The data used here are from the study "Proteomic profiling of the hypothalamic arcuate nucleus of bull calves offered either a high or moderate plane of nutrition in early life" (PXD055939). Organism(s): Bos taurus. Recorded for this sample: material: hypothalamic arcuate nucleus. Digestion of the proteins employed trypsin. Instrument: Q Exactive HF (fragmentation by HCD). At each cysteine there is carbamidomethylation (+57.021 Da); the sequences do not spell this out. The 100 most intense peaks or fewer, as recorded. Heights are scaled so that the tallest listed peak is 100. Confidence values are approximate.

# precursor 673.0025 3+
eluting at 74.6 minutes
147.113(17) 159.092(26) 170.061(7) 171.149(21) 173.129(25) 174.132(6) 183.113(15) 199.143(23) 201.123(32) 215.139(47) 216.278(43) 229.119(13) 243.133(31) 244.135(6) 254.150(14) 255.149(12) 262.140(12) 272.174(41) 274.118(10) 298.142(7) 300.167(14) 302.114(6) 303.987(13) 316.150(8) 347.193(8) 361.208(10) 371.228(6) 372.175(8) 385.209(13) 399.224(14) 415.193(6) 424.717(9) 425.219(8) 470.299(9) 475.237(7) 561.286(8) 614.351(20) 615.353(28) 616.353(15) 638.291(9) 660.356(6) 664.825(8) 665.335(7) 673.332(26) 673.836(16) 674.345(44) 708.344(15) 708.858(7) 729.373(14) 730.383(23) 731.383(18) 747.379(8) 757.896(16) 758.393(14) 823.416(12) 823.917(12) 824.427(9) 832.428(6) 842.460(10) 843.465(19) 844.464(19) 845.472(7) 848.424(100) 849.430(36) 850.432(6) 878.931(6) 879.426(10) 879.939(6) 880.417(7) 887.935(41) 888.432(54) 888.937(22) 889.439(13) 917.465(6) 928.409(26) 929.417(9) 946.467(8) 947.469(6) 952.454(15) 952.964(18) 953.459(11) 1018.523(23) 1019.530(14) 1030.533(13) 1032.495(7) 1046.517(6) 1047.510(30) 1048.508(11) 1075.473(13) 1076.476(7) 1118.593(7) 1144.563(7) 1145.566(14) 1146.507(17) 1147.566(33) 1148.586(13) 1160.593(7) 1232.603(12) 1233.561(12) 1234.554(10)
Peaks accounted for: y1 (147.113) | a2 (215.139) | b2 (243.133) | b2+i (244.135) | y2 (262.140) | y3 (361.208) | b3 (372.175) | y5 (561.286) | y6 (660.356) | y13^2 (757.896) | y13^2+i (758.393) | y14^2 (823.416) | y14^2+i (823.917) | y15-H2O^2 (878.931) | y15-NH3^2 (879.426) | y15^2 (887.935) | y15^2+i (888.432) | y15^2+2i (888.937) | y15^2+3i (889.439) | y8 (917.465) | y16^2 (952.454) | y16^2+i (952.964) | y16^2+2i (953.459) | y9 (1032.495) | y10 (1145.566)
Call: LEEMVNRLDQEVAEVDK - firm, 99%
Elemental formula: C84H141N23O32S | Precursor mass error: +1.1 ppm | Intensity explained: 26% | Cleavages seen: 12 of 16 | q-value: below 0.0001 | Source protein: Tumor susceptibility 101 (TSG101, A0AAA9SNC1) | Residues: 271-287 | Species: Bos taurus | Observed mass: 2015.986 Da | Residues the ladder does not order: V5-R7, Q10-E11, A13-E14
Likely co-fragmented peptide: VVEGLPINDFSR [z=2] - b2 (199.143) | b4 (385.209) | y5 (638.291) | y7 (848.424) | y10 (1147.566)